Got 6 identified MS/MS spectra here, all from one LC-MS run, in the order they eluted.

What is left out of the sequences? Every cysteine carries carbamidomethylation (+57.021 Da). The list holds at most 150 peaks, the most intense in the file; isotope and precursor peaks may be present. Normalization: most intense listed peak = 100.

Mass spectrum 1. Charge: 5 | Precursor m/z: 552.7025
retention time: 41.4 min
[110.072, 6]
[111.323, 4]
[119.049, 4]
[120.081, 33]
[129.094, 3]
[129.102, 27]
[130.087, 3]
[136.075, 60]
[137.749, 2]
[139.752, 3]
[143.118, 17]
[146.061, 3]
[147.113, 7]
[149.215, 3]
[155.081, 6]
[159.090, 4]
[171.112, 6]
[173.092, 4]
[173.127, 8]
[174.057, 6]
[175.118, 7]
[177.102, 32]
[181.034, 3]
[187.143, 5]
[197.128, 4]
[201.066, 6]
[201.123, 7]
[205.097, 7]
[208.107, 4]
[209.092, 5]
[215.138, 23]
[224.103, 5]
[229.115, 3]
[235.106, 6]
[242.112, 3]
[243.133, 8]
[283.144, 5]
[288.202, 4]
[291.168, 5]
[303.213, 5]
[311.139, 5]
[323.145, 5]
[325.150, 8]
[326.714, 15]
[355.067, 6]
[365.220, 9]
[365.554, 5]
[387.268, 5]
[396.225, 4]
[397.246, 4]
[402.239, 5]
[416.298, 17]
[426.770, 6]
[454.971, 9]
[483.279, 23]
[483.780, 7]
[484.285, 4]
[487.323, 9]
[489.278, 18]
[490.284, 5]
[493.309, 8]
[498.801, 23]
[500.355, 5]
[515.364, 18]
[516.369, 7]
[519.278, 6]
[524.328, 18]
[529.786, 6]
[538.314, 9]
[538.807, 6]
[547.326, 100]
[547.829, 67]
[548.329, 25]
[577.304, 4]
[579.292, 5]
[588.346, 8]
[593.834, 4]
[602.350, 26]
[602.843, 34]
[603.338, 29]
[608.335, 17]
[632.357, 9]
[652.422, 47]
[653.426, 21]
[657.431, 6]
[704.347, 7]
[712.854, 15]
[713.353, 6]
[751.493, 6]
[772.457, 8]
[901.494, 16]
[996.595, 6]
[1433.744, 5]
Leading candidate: KLKDDQTLDFYGIQPGSTVHVLRK selected as M+1 (prob. 0.90)
Peak assignments: y1 (147.113), y2 (303.213), y3 (416.298), y4 (515.364), y5 (652.422), y5++ (326.714), y6 (751.493), y7++ (426.770), y9 (996.595), y9++ (498.801), y10++ (547.326), y10+++ (365.220), b12++ (712.854), y1-H2O (129.102), y1-NH3 (130.087), y10-NH3++ (538.807), y11-H2O++ (602.350), y11-NH3++ (602.843), b12-NH3++ (704.347), internal-GI-CO (143.118), internal-PG (155.081), internal-GI (171.112), internal-TV-CO (173.127), internal-TL-CO (187.143), internal-TL-H2O (197.128), internal-TV (201.123), internal-TL (215.138), internal-PGS-H2O (224.103), internal-PGS (242.112), internal-FY-CO (283.144), internal-FY (311.139), internal-GIQP (396.225), internal-PGSTVH (579.292), immonium H (110.072), immonium F (120.081), immonium Y (136.075), y10+++ iso1 (365.554), y4 iso1 (516.369), y10++ iso1 (547.829), y10++ iso2 (548.329), y5 iso1 (653.426), b12++ iso1 (713.353)

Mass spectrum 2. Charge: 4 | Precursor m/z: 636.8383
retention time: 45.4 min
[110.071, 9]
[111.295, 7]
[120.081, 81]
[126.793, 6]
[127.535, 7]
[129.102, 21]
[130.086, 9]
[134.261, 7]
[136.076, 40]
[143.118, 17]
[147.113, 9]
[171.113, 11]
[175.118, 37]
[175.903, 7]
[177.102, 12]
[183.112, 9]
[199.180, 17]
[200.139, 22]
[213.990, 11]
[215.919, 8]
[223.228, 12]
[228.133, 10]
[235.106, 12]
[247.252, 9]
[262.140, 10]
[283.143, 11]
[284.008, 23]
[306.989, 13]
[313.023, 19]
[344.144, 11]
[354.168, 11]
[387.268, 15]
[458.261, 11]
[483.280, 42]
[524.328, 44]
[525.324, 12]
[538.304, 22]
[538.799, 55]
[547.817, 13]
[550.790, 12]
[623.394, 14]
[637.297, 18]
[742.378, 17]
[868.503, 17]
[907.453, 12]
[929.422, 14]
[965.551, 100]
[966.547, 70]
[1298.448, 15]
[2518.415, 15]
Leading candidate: (ac)-LKDDQTLDFYGIQPGSTVHVLR (prob. 0.90)
Peak assignments: y1 (175.118), y3 (387.268), y4 (524.328), y5 (623.394), y8 (868.503), y9 (965.551), y9++ (483.280), y10-H2O++ (538.304), y10-NH3++ (538.799), internal-GI-CO (143.118), internal-GI (171.113), immonium H (110.071), immonium F (120.081), immonium Y (136.076), y9 iso1 (966.547)

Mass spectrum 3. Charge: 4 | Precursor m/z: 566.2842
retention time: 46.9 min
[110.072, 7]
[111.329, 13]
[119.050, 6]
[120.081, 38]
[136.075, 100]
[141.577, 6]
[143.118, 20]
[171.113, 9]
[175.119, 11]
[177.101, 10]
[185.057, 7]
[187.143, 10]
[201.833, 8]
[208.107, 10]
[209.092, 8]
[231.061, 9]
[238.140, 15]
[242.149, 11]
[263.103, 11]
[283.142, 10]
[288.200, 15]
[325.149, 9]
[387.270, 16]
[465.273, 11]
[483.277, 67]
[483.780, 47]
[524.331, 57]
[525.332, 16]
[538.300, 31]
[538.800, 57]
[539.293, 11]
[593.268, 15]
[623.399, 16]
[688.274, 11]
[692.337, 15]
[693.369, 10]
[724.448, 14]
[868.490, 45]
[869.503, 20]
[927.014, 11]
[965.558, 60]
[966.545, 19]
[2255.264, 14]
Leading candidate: DDQTLDFYGIQPGSTVHVLR selected as M+1 (prob. 0.90)
Peak assignments: y1 (175.119), y2 (288.200), y3 (387.270), y4 (524.331), y5 (623.399), y6 (724.448), y6+++ (242.149), y8 (868.490), y9 (965.558), y9++ (483.277), b2 (231.061), b6 (688.274), y10-H2O++ (538.300), y10-NH3++ (538.800), internal-GI-CO (143.118), internal-GI (171.113), internal-DF (263.103), internal-QPG (283.142), immonium H (110.072), immonium F (120.081), immonium Y (136.075), y9++ iso1 (483.780), y4 iso1 (525.332)

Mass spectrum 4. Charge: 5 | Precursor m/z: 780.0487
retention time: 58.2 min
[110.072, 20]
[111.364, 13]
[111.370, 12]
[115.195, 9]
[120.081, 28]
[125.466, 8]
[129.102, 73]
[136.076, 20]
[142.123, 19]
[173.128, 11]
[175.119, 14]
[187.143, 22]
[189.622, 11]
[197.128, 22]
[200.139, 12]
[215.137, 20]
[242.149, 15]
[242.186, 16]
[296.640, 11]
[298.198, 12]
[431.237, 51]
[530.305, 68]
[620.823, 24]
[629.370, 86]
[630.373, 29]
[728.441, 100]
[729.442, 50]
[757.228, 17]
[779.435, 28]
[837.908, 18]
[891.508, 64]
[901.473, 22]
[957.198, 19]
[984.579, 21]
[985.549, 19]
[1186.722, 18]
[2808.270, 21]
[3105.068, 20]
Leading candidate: LTVSNVLKEIKILNIFGVIKGFVEPDHYVVVGAQR selected as M+1 (prob. 0.90)
Peak assignments: y1 (175.119), y4 (431.237), y5 (530.305), y6 (629.370), y7 (728.441), y8 (891.508), y11++ (620.823), b2 (215.137), b9 (984.579), b2-H2O (197.128), a2 (187.143), internal-LK (242.186), immonium H (110.072), immonium F (120.081), immonium Y (136.076), y6 iso1 (630.373), y7 iso1 (729.442)

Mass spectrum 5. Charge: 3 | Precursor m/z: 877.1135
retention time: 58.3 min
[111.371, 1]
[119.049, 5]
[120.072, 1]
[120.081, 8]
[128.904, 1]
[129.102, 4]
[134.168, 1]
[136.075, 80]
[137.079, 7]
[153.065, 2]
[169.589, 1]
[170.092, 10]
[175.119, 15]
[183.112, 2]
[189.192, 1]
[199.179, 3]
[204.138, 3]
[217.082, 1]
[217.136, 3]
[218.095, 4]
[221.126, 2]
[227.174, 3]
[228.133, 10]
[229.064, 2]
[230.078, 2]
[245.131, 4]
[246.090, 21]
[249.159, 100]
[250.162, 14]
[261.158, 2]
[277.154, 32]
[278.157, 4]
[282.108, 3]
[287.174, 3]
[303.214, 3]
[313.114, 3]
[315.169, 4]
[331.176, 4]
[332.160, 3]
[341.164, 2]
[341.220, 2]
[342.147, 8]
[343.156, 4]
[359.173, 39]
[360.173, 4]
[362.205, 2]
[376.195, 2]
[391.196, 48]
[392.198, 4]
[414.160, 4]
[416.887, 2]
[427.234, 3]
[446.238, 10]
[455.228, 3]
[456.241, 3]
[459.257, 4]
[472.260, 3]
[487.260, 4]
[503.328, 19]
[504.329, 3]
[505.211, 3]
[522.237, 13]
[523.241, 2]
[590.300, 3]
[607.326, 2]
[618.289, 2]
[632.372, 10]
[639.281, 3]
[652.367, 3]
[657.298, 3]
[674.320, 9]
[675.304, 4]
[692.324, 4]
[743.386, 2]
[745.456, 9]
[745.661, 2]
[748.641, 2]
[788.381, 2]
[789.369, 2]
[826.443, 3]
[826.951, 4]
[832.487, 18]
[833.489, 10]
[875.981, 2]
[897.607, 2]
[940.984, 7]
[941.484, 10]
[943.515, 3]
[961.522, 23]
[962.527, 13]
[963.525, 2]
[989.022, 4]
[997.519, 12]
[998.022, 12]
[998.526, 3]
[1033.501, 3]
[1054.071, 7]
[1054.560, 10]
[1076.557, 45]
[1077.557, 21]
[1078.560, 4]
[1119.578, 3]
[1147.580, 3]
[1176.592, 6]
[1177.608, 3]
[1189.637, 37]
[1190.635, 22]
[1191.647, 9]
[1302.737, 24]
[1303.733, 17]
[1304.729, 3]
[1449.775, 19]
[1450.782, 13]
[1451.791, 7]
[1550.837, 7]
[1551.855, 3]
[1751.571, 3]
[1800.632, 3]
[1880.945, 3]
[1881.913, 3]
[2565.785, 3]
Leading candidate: YINMLINDTTFLLDESLESLKR selected as M+1 (prob. 0.90)
Peak assignments: y1 (175.119), y2 (303.214), y4 (503.328), y5 (632.372), y6 (745.456), y7 (832.487), y8 (961.522), y9 (1076.557), y10 (1189.637), y11 (1302.737), y12 (1449.775), y13 (1550.837), y14++ (826.443), y16 (1880.945), y16++ (940.984), y17++ (997.519), y18++ (1054.071), y19++ (1119.578), y20++ (1176.592), b2 (277.154), b3 (391.196), b4 (522.237), y8-H2O (943.515), y8-H2O++ (472.260), y17-NH3++ (989.022), b4-NH3 (505.211), b5-NH3 (618.289), a2 (249.159), internal-LI-CO (199.179), internal-DT (217.082), internal-ML-CO (217.136), internal-NM-CO (218.095), internal-LI (227.174), internal-IN (228.133), internal-ND (230.078), internal-ML (245.131), internal-NM (246.090), internal-FL (261.158), internal-LIN (341.220), internal-INM (359.173), internal-TFL (362.205), internal-LIND (456.241), immonium F (120.081), immonium Y (136.075), immonium Y iso1 (137.079), a2 iso1 (250.162), b2 iso1 (278.157), internal-INM iso1 (360.173), b3 iso1 (392.198), y4 iso1 (504.329), b4 iso1 (523.241), y14++ iso1 (826.951), y7 iso1 (833.489), y16++ iso1 (941.484), y8 iso1 (962.527), y8 iso2 (963.525), y17++ iso1 (998.022), y17++ iso2 (998.526), y9 iso1 (1077.557), y9 iso2 (1078.560), y10 iso1 (1190.635), y10 iso2 (1191.647), y11 iso1 (1303.733), y11 iso2 (1304.729), y12 iso1 (1450.782), y12 iso2 (1451.791)

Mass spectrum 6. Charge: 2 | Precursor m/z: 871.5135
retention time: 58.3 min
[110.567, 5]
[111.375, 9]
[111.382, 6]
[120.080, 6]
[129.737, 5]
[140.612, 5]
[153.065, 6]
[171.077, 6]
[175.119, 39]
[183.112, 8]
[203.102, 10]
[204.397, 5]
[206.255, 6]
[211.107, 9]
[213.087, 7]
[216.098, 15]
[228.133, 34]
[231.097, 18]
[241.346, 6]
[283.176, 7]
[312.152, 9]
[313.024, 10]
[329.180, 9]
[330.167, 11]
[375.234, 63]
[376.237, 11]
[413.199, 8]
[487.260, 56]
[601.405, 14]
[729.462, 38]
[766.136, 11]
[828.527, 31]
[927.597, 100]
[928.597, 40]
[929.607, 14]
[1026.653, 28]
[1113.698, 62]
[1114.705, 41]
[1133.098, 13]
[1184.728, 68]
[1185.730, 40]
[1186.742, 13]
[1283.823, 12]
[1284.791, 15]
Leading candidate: LNTEVASVVVQLLSIR selected as M+1 (prob. 0.90)
Peak assignments: y1 (175.119), y3 (375.234), y5 (601.405), y6 (729.462), y7 (828.527), y8 (927.597), y9 (1026.653), y10 (1113.698), y11 (1184.728), b2 (228.133), b3 (329.180), b2-NH3 (211.107), b3-NH3 (312.152), internal-TE-CO (203.102), internal-TE-H2O (213.087), internal-NT (216.098), internal-TE (231.097), internal-TEV (330.167), y3 iso1 (376.237), y8 iso1 (928.597), y8 iso2 (929.607), y10 iso1 (1114.705), y11 iso1 (1185.730), y11 iso2 (1186.742)

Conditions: Sample source (organism): Homo sapiens. Peptides were generated by digestion with trypsin. Fragmentation was done with HCD.